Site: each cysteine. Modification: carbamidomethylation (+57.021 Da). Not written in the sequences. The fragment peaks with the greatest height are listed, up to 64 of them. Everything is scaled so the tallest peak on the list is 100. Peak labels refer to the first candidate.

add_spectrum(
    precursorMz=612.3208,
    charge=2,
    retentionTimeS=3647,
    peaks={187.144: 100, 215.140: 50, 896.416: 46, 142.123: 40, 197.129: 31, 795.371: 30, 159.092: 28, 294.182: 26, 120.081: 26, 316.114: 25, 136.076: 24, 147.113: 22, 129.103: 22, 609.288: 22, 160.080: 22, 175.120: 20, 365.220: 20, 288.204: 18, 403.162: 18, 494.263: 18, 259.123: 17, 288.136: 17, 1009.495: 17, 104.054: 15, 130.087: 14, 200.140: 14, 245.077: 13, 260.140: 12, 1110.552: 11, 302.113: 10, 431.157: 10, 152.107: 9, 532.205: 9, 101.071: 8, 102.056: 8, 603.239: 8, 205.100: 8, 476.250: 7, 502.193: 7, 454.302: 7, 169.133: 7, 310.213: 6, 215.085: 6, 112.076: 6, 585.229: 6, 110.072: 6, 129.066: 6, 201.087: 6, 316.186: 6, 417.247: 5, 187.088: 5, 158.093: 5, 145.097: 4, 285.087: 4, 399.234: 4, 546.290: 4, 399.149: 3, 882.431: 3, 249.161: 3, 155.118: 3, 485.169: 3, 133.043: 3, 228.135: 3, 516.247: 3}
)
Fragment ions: 102.06: imm E, 120.08: imm F, 129.10: y1-H2O, 130.09: y1-NH3, 147.11: y1, 159.09: imm W, 187.14: a2, 197.13: b2-H2O, 201.09: internal EA, 215.14: b2, 245.08: internal DE, 260.14: internal TW-CO, 288.14: internal TW, 294.18: y2, 302.11: internal WD, 310.21: b3-H2O, 316.11: internal DEA, 316.19: internal TIT, 365.22: y3, 403.16: internal TWD, 431.16: internal WDE, 476.25: y4-H2O, 494.26: y4, 502.19: internal WDEA, 516.25: internal ITWD, 532.21: internal TWDE, 609.29: y5, 795.37: y6, 896.42: y7, 1009.50: y8, 1110.55: y9
Putative IDs:
1) ITITWDEAFK, high, 99%
PTMs: none | Bond coverage: 9 of 9 | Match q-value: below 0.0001 | Neutral mass: 1222.627 Da | Residues whose order the peaks leave open: none

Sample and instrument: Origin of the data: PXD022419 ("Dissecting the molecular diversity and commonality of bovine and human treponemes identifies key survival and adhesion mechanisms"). The sample: material: cell pellet. Peptides were generated by digestion with trypsin. These spectra were measured on Q Exactive.